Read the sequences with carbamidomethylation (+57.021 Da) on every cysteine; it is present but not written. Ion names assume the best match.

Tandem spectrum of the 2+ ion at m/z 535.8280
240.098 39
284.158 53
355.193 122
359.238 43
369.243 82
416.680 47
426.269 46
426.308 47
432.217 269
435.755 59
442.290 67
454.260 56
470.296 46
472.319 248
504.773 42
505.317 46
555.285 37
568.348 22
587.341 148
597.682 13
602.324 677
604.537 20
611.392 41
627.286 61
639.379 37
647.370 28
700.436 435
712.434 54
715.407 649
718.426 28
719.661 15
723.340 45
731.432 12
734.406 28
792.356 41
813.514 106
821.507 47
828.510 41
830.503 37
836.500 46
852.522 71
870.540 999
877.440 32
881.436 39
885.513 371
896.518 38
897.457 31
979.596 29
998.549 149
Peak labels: 870.540: y8; 700.436: y6; 472.319: y4; 587.341: y5; 813.514: y7; 852.522: y8-H2O; 712.434: b7; 359.238: y3
Proposed peptide: TVGILDLALR
Est. probability: 99%
Elemental formula: C48H87N13O14; Precursor mass error: -7.6 ppm; Share of listed intensity explained: 37%; Backbone bonds with an ion: 6 of 9; Organism: Mus musculus; Observed mass: 1069.641 Da

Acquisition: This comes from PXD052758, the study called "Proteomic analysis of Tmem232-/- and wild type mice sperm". The sample originates from Mus musculus. Digestion of the proteins employed trypsin. Spectra were acquired on timsTOF Pro. Fragments with a clear isotope pattern were recalculated as singly charged ions.